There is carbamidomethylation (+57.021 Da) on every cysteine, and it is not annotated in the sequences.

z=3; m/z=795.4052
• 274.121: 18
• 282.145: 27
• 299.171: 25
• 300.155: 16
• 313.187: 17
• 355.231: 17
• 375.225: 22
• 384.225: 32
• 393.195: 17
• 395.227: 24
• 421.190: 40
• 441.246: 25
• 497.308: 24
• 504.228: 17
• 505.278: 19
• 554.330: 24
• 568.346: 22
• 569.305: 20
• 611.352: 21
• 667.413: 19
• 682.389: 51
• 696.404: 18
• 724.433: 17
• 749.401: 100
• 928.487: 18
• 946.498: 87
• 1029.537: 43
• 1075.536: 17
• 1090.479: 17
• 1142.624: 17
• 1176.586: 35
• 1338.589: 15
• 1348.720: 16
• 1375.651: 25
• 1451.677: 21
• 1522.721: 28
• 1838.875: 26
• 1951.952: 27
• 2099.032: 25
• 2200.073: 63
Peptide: AITFLNEGREEDFIPFMQVK (0.90)
Elemental formula: C109H166N26O32S | Share of listed intensity explained: 30% | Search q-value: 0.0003 | Protein: ATP-dependent rRNA helicase SPB4 (SPB4, P25808) | Taxon: Saccharomyces cerevisiae | Measured neutral mass: 2383.194 Da
Peak assignments:
- y4, 505.278
- y6, 749.401
- y15, 1838.875
- y16, 1951.952
- y17, 2099.032
- y18, 2200.073
- b12, 1375.651
- b13, 1522.721
- int PFMQ, 504.228

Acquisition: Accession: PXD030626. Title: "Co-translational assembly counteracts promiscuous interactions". Origin (species): Saccharomyces cerevisiae. Strep-Tactin affinity pull-down eluates reduced (TCEP), alkylated (IAA), S-trap tryptic digestion, OASIS desalting; nano-LC C18 (50 cm) 90 min gradient, data-dependent HCD on Orbitrap Fusion Lumos. The sample: material: affinity pull-down eluate. Proteins were digested with trypsin. These spectra were measured on Orbitrap Fusion Lumos. Processing: isotope clusters collapsed and converted to charge 1; other peaks left as measured.